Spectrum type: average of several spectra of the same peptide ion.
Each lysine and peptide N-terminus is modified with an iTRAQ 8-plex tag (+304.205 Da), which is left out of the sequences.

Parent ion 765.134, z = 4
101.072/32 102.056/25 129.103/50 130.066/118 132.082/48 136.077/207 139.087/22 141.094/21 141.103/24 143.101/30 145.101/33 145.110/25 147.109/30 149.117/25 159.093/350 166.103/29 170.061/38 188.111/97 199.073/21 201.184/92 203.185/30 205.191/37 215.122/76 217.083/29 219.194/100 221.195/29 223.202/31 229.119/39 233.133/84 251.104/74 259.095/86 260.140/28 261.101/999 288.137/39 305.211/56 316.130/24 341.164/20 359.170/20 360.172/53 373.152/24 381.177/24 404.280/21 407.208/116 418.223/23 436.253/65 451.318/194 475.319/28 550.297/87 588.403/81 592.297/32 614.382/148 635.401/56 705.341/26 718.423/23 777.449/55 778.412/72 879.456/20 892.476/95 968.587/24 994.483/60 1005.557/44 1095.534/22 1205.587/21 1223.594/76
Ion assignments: 101.072 is immonium Q, 102.056 is immonium E, 136.077 is immonium Y, 159.093 is immonium W, 305.211 is intact tag, 341.164 is internal-WAT-H2O, 359.170 is internal-WAT, 373.152 is internal-WEG, 436.253 is b1, 451.318 is y1, 550.297 is b2, 614.382 is y2, 777.449 is y3, 778.412 is b4, 879.456 is b5, 892.476 is y4, 994.483 is b6, 1005.557 is y5, 1095.534 is b7, 1205.587 is b8-H2O, 1223.594 is b8
Best hit: MNIDTDTQWATWEGVLN(+0.98)YYK [high]
Formula: C125[13C]14H205N31[15N]2O42S; Calculated mass: 3056.5051 Da; Organism: Escherichia coli

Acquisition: The biological material was derived from Escherichia coli. The technique used to fragment the peptides was HCD.